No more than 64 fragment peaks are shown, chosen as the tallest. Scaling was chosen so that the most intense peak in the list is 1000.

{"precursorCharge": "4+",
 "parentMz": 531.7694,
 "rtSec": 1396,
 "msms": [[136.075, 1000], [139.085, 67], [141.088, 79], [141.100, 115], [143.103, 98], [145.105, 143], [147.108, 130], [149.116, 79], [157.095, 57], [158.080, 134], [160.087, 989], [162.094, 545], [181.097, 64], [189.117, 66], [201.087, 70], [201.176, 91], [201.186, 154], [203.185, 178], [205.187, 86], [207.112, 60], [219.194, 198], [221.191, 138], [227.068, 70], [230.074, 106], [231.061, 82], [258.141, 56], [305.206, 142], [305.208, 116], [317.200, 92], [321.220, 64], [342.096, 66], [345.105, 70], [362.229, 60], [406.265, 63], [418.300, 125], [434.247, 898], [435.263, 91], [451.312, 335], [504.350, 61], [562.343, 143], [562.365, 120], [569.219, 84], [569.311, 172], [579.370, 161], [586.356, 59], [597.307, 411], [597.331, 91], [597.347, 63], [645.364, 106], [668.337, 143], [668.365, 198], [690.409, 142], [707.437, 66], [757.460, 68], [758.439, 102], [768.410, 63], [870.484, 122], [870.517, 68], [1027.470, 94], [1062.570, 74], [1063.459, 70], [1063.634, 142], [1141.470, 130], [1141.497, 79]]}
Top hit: [+304.2054]-EYAEDDNIYQQK[+304.2054] 99%
Monoisotopic mass: 2123.0632 Da | Intensity explained: 40% | Protein: Ubiquitin thioesterase OTUB1 (Otub1, Q7TQI3) | Residues: 60-71 | Taxon: Mus musculus
Ions assigned:
Y immonium: 136.075
whole tag: 305.208
a1: 406.265
b1: 434.247
y1: 451.312
y2-17: 562.343
a2: 569.311
y2: 579.370
b2: 597.307
b3: 668.365
y3-17: 690.409
y3: 707.437
y4: 870.484
b6: 1027.470
b7: 1141.497

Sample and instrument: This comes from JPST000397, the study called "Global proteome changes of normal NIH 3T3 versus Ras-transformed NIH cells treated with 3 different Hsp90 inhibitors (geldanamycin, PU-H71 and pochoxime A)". Species sampled: Mus musculus. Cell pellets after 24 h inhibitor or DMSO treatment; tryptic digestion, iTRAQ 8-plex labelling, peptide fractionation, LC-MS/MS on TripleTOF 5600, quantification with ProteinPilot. Recorded for this sample: material: cultured fibroblast cells; time: 24 h treatment; medium: DMEM with 10% fetal bovine serum; mixed in run: normal NIH-3T3 and Ras-transformed NIH-3T3 cells treated with vehicle (DMSO), geldanamycin, PU-H71 or pochoxime A. Peptides were generated by digestion with trypsin. Instrument: TripleTOF 5600.